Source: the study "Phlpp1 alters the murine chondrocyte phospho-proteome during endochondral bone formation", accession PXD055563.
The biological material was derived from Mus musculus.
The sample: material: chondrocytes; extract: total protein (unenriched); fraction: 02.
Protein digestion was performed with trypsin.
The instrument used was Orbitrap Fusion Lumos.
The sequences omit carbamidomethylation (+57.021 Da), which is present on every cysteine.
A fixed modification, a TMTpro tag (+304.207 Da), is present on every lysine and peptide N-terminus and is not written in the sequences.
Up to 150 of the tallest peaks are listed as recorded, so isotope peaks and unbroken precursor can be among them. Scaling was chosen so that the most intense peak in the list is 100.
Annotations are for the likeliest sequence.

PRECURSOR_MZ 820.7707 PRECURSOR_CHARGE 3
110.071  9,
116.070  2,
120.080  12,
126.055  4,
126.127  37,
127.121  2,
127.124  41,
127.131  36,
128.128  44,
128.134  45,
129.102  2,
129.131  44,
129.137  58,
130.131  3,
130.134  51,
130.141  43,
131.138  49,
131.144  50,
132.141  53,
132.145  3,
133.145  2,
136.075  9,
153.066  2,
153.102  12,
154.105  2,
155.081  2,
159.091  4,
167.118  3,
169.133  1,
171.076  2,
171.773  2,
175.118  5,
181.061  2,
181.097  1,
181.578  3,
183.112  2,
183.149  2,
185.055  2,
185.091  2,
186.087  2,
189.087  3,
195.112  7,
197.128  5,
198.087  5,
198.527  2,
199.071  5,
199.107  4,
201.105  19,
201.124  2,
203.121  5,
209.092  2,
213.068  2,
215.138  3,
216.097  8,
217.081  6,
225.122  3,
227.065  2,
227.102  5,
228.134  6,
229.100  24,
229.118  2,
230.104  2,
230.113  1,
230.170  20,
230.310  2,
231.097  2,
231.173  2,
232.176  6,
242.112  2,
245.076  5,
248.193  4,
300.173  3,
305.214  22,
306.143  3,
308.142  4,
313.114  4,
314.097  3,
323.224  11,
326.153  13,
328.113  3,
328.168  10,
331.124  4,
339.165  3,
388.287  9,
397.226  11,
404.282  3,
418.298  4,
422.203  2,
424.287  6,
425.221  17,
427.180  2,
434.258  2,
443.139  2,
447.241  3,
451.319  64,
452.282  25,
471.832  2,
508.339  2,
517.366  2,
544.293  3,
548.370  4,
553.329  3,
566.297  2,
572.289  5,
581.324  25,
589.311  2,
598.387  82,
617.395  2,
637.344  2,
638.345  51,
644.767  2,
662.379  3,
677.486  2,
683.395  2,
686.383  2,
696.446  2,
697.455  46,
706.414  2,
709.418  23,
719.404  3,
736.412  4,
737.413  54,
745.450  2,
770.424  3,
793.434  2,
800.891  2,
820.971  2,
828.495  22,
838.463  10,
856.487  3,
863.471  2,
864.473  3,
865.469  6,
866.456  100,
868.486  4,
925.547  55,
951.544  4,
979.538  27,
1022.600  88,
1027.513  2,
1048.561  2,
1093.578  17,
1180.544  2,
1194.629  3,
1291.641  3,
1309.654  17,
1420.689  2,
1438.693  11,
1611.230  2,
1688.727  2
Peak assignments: 451.319: y1 | 598.387: y2 | 697.455: y3 | 828.495: y4 | 925.547: y5 | 1022.600: y6 | 452.282: b1 | 581.324: b2 | 638.345: b3 | 737.413: b4 | 866.456: b5 | 979.538: b6 | 1093.578: b7 | 1194.629: b8 | 1309.654: b9 | 1438.693: b10 | 719.404: b4-H2O | 1291.641: b9-H2O | 1420.689: b10-H2O | 424.287: a1 | 553.329: a2 | 709.418: a4 | 838.463: a5 | 951.544: a6 | 167.118: internal-PP-CO | 189.087: internal-TD-CO | 195.112: internal-PP | 198.087: internal-NT-H2O | 199.071: internal-TD-H2O | 199.107: internal-EP-CO | 201.105: internal-PM-CO | 201.124: internal-VE-CO | 209.092: internal-EP-H2O | 216.097: internal-NT | 217.081: internal-TD | 227.065: internal-DE-H2O | 227.102: internal-EP | 228.134: internal-LN | 229.100: internal-PM | 229.118: internal-VE | 245.076: internal-DE | 313.114: internal-NTD-H2O | 326.153: internal-PPM | 328.168: internal-PMV | 331.124: internal-NTD | 425.221: internal-PPMV | 572.289: internal-PPMVF | 120.080: imm. F | 305.214: cleaved tag | 126.127: reporter | 127.121: reporter | 127.124: reporter | 127.131: reporter | 128.128: reporter | 128.134: reporter | 129.131: reporter | 129.137: reporter | 130.131: reporter | 130.134: reporter | 130.141: reporter | 131.138: reporter | 131.144: reporter | 132.141: reporter | 132.145: reporter | 133.145: reporter | 230.104: internal-PM+i
Ranked matches:
1. FEGVELNTDEPPMVFK [high]
Molecular formula: C100[13C]14H176N20[15N]4O33S
Calculated monoisotopic mass: 2459.2903 Da
Matched intensity: 85%
Bonds covered: 15 of 15
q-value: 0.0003
From protein: Ubiquitin carboxyl-terminal hydrolase 14 (Usp14, Q9JMA1)
Position in protein: 15-30
Observed mass: 2459.290 Da